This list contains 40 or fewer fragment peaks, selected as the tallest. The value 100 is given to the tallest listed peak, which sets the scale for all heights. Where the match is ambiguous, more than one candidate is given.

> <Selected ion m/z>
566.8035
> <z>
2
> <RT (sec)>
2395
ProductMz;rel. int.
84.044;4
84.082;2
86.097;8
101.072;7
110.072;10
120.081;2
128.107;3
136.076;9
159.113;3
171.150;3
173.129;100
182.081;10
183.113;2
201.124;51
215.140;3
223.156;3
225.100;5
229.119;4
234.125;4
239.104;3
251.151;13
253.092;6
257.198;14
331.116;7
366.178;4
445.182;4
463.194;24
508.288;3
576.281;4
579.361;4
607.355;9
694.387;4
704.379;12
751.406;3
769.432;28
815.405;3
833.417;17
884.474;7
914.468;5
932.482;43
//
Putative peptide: TVVEKIHSGY
Est. probability: 99%
Modified residues: none
Chemical formula: C51H81N13O16
Monoisotopic mass: 1131.5924 Da
Explained intensity: 75%
Protein: Period circadian protein homolog 3 (PER3, P56645)
Protein positions: 253-262
Protein's organism: Homo sapiens
Peak assignments: E-H2O immonium at 84.044 | K-NH3 immonium at 84.082 | L/I immonium at 86.097 | H immonium at 110.072 | Y immonium at 136.076 | a2 at 173.129 | y1 at 182.081 | b2-H2O at 183.113 | b2 at 201.124 | internal IH-CO at 223.156 | internal HS at 225.100 | internal VE at 229.119 | y2 at 239.104 | internal IH at 251.151 | y4-H2O at 445.182 | y4 at 463.194 | internal EKIH at 508.288 | y5 at 576.281 | y6 at 704.379 | y7-H2O at 815.405 | y7 at 833.417 | y8-H2O at 914.468 | y8 at 932.482

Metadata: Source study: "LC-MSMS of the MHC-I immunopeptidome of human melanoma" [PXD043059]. Material from Homo sapiens was analysed. Sample conditions: extract: MHC class I immunoprecipitated peptides. The workflow contained no protease digestion step. The data come from orbitrap.